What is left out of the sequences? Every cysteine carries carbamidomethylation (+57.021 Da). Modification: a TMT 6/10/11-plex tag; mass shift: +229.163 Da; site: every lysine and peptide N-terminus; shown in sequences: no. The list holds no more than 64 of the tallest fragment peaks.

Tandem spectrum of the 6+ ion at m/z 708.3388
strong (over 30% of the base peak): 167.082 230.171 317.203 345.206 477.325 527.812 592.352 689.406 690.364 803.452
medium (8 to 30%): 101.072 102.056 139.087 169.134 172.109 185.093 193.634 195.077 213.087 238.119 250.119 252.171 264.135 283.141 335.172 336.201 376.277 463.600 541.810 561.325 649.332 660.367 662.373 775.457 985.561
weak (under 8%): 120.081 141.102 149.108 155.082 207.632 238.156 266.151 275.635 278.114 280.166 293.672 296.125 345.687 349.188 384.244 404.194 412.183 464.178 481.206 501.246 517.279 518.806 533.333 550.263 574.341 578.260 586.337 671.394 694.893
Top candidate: SPFEIIS(+79.97)PPAS(+79.97)PPEM(+15.99)TGQRVPSAPGQES(+79.97)PVPDTK
Confidence: uncertain
Next best: SPFEIIS(+79.97)PPASPPEM(+15.99)TGQRVPS(+79.97)APGQES(+79.97)PVPDTK (outside chance); SPFEIIS(+79.97)PPAS(+79.97)PPEM(+15.99)TGQRVPS(+79.97)APGQESPVPDTK (outside chance); SPFEIIS(+79.97)PPASPPEM(+15.99)T(+79.97)GQRVPSAPGQES(+79.97)PVPDTK (outside chance)
These differ only in where the modification sits.
Fragment matches (top candidate): {"689.406": "y4", "690.364": "b4", "477.325": "y2", "345.206": "y4^2+", "592.352": "y3", "167.082": "internal-PS-H2O", "803.452": "b5", "230.171": "intact tag", "317.203": "b1", "561.325": "b3", "213.087": "internal-PD", "376.277": "y1", "283.141": "internal-PGQ", "185.093": "internal-PS", "662.373": "a4", "102.056": "imm E", "336.201": "y4-H2O^2+", "985.561": "b7-H3PO4", "101.072": "imm Q", "775.457": "a5", "155.082": "internal-PG", "120.081": "imm F", "266.151": "internal-PPA", "574.341": "y3-H2O", "533.333": "a3", "671.394": "y4-H2O", "412.183": "internal-PGQE"}

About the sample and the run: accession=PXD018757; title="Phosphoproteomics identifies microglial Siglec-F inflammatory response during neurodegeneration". The origin of the sample is Mus musculus. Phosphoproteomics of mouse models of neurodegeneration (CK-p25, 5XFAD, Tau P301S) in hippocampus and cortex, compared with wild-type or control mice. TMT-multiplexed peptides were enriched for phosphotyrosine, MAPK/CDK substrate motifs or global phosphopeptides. Experimental condition: method: TMT labelled, phosphopeptide enrichment, LC-MS/MS. Digestion enzyme: trypsin. Method used for fragmentation: HCD.